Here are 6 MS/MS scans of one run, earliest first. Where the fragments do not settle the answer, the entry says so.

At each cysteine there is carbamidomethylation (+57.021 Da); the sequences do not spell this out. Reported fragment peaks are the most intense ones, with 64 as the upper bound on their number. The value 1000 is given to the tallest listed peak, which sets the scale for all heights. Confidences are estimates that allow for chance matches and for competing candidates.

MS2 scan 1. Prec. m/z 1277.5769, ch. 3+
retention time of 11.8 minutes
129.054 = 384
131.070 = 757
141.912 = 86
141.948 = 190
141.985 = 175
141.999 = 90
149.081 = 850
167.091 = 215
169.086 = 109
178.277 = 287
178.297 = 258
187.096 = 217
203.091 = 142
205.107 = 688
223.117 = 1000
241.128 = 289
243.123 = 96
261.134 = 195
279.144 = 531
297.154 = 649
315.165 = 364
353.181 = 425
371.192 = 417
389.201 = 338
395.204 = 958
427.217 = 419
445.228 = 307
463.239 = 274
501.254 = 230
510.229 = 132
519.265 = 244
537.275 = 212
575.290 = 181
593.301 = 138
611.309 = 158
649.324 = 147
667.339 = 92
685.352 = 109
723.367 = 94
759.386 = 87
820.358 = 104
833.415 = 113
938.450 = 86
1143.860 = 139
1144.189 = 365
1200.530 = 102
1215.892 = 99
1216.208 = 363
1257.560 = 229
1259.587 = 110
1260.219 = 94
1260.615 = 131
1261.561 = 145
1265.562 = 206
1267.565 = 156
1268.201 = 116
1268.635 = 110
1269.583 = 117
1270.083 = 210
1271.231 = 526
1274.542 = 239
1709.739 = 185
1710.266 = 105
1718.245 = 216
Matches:
  SPSEGPHQGPGQDHEREEQGQGQGLSPERVEDYGR selected as M+1	about even, 60%
Peak assignments:
395.204,y3+
1271.231,p-H2O+++
1274.542,b13+
1270.083,y22-NH3++
1709.739,b32-NH3++
510.229,y4+
1269.583,y22-H2O++
820.358,b8+
938.450,y17++

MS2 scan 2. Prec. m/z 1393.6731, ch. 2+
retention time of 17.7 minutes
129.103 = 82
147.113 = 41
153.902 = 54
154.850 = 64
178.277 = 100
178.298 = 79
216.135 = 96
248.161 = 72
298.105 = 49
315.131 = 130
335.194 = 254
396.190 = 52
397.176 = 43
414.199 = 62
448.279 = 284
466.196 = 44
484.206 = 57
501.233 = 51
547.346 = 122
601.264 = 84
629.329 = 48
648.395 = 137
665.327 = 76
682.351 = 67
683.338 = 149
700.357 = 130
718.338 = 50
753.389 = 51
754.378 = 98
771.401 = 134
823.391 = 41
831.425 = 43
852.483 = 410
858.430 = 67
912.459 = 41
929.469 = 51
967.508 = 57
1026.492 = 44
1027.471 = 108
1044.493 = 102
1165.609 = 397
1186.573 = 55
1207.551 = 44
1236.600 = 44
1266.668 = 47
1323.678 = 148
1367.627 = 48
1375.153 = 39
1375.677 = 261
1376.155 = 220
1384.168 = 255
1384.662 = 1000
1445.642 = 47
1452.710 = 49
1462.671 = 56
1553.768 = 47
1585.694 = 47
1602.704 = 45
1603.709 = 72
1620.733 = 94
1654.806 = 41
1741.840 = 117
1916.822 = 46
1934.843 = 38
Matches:
  QGEVSKAASADSTTEGTPTDGFTVLSTK selected as M+1	almost certain, 99%
Peak assignments:
1384.662,p-NH3++
852.483,y8+
1165.609,y11+
448.279,y4+
1384.168,p-H2O++
335.194,y3+
683.338,b7-NH3+
1323.678,y13+
648.395,y6+
771.401,b8+
700.357,b7+
315.131,b3+
547.346,y5+
1741.840,y17+
1027.471,b11-NH3+
1044.493,b11+
754.378,b8-NH3+
216.135,internal SK
1620.733,b17+
129.103,y1-H2O+
248.161,y2+
1603.709,b17-NH3+
858.430,b9+
682.351,b7-H2O+
414.199,b4+
967.508,y9+
484.206,b5-NH3+
1462.671,b15+
1186.573,y24++
396.190,b4-H2O+
501.233,b5+
753.389,b8-H2O+
929.469,b10+
718.338,y14-NH3++
298.105,b3-NH3+
1452.710,y14+
629.329,b6+
1266.668,y12+
1445.642,b15-NH3+
1553.768,y15+
1916.822,b20-NH3+
1602.704,b17-H2O+
1026.492,b11-H2O+
397.176,b4-NH3+
912.459,b10-NH3+
147.113,y1+
1654.806,y16+

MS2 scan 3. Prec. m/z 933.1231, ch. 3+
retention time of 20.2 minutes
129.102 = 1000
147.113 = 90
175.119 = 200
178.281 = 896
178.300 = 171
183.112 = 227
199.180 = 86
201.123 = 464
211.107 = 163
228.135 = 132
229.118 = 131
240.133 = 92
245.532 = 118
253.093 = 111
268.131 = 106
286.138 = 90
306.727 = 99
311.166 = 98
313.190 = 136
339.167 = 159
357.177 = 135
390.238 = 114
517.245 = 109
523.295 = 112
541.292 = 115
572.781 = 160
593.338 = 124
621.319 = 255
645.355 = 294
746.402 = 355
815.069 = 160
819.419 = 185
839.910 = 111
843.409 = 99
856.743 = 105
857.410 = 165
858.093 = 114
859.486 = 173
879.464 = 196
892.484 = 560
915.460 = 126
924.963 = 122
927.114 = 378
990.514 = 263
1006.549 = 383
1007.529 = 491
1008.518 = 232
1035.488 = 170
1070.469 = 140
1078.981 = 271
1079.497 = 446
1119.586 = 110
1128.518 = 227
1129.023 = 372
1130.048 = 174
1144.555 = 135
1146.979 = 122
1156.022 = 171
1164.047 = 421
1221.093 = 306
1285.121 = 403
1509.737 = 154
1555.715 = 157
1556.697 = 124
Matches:
  EVGALAVSGQREDENPHDGELTFLGR selected as M+1	highly likely, 95%
Peak assignments:
892.484,y8+
1007.529,y9+
201.123,a2+
1164.047,y21++
927.114,p-NH3+++
1129.023,y20++ 13C
1078.981,y19++
621.319,y11++
1128.518,y20++
175.119,y1+
1035.488,y18++
211.107,b2-H2O+
572.781,y10++
339.167,b4-H2O+
1555.715,b15+
1070.469,y19-NH3++
357.177,b4+
1144.555,y10+
228.135,internal VGA
229.118,b2+
593.338,y5+
541.292,b6+
523.295,b6-H2O+
268.131,b3-H2O+
856.743,y24+++
286.138,b3+

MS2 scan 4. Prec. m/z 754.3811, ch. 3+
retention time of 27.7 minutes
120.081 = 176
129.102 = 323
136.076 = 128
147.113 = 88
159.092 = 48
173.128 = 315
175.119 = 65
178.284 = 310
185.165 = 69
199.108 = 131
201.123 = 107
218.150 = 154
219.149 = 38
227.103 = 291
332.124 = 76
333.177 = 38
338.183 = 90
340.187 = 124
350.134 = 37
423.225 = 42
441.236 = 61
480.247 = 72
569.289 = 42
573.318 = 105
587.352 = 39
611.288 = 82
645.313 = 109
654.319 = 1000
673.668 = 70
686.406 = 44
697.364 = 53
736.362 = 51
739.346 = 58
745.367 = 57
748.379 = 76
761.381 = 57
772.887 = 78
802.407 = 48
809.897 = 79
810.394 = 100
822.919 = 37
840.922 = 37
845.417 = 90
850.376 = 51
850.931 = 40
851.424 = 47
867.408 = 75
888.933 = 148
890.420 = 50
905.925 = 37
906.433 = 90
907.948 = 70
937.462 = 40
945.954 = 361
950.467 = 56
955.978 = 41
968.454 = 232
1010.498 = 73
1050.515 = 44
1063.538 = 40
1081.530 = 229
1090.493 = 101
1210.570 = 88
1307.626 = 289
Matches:
  AGLKNSAFSFAAMLMRPEYR selected as M+1	about even, 60%
Peak assignments:
945.954,y16++
120.081,imm F
888.933,y15++
136.076,imm Y
810.394,y13++ 13C
338.183,y2+
845.417,y14++
809.897,y13++
748.379,p-NH3+++
673.668,y17+++
175.119,y1+
736.362,y12++
851.424,y6+

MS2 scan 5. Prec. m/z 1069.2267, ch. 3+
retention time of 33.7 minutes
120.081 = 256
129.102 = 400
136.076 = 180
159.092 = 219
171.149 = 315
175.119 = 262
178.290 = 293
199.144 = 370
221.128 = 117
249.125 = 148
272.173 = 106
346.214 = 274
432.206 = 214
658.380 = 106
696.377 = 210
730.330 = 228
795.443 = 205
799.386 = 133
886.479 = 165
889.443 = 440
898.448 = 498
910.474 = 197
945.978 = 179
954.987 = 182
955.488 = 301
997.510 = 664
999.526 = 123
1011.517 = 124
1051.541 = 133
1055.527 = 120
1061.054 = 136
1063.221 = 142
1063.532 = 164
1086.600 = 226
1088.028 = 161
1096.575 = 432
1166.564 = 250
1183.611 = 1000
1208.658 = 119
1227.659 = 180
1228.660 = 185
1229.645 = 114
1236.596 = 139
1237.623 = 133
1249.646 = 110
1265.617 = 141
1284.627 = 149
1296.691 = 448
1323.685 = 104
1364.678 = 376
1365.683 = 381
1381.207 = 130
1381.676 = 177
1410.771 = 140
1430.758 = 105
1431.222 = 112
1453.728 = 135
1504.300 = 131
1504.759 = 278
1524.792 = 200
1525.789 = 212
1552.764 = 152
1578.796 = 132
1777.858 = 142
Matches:
  VVFVDYGDRDVVSTKDILSVSDVFFQVR selected as M+1	almost certain, 99%
Peak assignments:
1183.611,y10+
997.510,y8+
898.448,b16++
1296.691,y11+
889.443,b16-H2O++
1096.575,y9+
1365.683,b12+ 13C
1364.678,b12+
199.144,b2+
171.149,a2+
955.488,b17++ 13C
346.214,b3+
175.119,y1+
120.081,imm F
1166.564,b10+
432.206,internal STKD
1525.789,y13+ 13C
696.377,y5+
795.443,y6+
1524.792,y13+
910.474,y7+
954.987,b17++
136.076,imm Y
945.978,b17-H2O++
1552.764,b14+
1063.221,p-NH3+++
1777.858,b16-H2O+
1265.617,b11+
1237.623,a11+
1011.517,b18++

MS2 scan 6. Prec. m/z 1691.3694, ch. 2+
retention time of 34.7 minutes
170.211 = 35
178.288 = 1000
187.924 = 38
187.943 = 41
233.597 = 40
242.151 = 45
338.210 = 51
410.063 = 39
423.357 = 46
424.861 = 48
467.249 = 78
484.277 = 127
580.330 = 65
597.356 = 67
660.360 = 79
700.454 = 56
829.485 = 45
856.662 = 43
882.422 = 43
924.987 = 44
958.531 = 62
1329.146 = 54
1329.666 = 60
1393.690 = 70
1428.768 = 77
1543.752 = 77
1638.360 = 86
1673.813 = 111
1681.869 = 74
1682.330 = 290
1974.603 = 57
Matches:
  QILEILNSTGVEYETFDILEDEEVRQGLK selected as M+1	highly likely, 85%
Peak assignments:
1682.330,p-NH3++
484.277,b4+
1673.813,b15-NH3+
467.249,b4-NH3+
1428.768,y12+
1681.869,p-H2O++
597.356,b5+
580.330,b5-NH3+
958.531,y8+
700.454,y6+
338.210,b3-NH3+
242.151,b2+
829.485,y7+

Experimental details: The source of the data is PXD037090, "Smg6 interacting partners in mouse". The origin of the sample is Mus musculus. Experimental condition: material: chromatoid body from testis; genotype: control (Smg6 floxed, Ngn3-Cre negative); extract: DDX4 immunoprecipitation (chromatoid body isolation). The digest was prepared with trypsin. Recorded with HCD fragmentation (instrument: LTQ Orbitrap Elite).